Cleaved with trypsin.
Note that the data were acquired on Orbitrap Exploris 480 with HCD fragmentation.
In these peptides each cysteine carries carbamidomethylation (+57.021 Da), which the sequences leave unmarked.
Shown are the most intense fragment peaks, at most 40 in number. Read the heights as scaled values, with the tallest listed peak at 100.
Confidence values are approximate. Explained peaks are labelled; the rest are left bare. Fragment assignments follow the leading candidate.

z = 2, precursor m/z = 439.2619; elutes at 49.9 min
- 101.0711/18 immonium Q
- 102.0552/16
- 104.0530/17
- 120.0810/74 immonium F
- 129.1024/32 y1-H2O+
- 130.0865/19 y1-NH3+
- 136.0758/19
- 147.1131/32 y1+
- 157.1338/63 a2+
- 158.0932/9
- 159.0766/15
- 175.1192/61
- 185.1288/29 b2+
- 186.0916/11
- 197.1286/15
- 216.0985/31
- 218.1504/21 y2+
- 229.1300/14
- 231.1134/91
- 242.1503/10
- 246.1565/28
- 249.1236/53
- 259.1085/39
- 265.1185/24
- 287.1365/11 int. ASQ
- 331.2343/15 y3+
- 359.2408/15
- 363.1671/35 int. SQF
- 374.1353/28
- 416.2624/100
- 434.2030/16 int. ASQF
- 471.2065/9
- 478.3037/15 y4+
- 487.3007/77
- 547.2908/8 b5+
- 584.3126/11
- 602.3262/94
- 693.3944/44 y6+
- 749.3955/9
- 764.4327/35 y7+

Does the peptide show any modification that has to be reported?
Negative.

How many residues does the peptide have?
8 residues in total.

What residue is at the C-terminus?
K = lysine.

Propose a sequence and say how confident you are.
{"LASQFIAK": "confident, 99%"}

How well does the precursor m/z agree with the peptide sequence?
By calculation the m/z is 439.2607, which means an error of +2.7 ppm.

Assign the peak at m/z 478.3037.
The ion y4+ accounts for m/z 478.3037: the last 4 residues (FIAK), charge 1+.

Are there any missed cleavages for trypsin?
There are none.

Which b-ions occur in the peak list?
b2 and b5.